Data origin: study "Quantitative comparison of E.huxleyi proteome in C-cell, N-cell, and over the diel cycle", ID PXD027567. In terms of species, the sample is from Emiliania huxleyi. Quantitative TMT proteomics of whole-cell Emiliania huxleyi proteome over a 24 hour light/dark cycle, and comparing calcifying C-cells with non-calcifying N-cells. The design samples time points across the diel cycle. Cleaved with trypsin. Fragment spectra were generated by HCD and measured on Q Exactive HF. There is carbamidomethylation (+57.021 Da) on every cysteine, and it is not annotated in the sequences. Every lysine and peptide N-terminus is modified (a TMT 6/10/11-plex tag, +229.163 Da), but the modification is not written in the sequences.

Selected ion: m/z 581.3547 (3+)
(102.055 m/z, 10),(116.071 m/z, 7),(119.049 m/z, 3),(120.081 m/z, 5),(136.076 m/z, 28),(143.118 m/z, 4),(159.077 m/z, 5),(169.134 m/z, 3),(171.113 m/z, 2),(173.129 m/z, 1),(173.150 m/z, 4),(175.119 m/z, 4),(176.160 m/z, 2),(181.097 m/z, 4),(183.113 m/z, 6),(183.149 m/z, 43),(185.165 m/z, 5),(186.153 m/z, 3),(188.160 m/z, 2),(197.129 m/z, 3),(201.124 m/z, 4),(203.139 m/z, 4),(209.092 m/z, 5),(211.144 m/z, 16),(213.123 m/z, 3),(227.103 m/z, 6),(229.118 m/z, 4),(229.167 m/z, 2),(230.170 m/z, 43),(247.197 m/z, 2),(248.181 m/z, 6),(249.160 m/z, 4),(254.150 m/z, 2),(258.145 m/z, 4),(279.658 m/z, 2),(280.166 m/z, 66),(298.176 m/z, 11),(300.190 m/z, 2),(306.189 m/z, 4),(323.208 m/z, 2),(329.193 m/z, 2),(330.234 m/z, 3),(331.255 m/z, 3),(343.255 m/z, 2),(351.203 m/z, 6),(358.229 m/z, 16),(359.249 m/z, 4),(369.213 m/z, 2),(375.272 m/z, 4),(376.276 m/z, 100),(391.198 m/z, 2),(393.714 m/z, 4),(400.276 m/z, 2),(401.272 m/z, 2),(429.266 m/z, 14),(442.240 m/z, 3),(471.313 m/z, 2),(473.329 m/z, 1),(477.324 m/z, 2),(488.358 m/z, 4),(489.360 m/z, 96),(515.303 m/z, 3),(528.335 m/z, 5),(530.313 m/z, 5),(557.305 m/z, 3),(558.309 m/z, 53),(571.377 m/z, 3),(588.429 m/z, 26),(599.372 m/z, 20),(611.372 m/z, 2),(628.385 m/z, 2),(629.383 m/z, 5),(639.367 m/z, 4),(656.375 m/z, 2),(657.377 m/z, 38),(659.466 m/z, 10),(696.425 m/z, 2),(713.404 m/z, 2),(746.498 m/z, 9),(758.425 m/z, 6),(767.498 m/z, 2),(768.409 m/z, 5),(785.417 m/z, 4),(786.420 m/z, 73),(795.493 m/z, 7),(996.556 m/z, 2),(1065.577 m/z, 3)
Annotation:
376.276,y1 +K
489.360,y2 +L
588.429,y3 +V
659.466,y4 +A
330.234,y4^2
746.498,y5 +S
358.229,b1 +Q
429.266,b2 +A
558.309,b3 +E
657.377,b4 +V
786.420,b5 +E
996.556,b7 +PL
359.249,y1-NH3
639.367,b4-H2O
768.409,b5-H2O
1065.577,b8-H2O
401.272,a2
530.313,a3
629.383,a4
758.425,a5
143.118,int. AV-CO
159.077,int. SA
171.113,int. AV
173.129,int. LS-CO
183.113,int. LS-H2O
183.149,int. PL-CO
201.124,int. LS
209.092,int. EP-H2O
211.144,int. PL
227.103,int. EP
229.118,int. EV
258.145,int. SAV
280.166,int. PLS-H2O
298.176,int. PLS
369.213,int. PLSA
102.055,immonium E
230.170,intact tag
Proposed peptide: QAEVEPLSAVLK
How sure: 99%
PTMs: only the fixed ones
Precursor mass error: +1.8 ppm
Backbone bonds with an ion: 10 of 11
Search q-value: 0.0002
Residues whose order the peaks leave open: P6-L7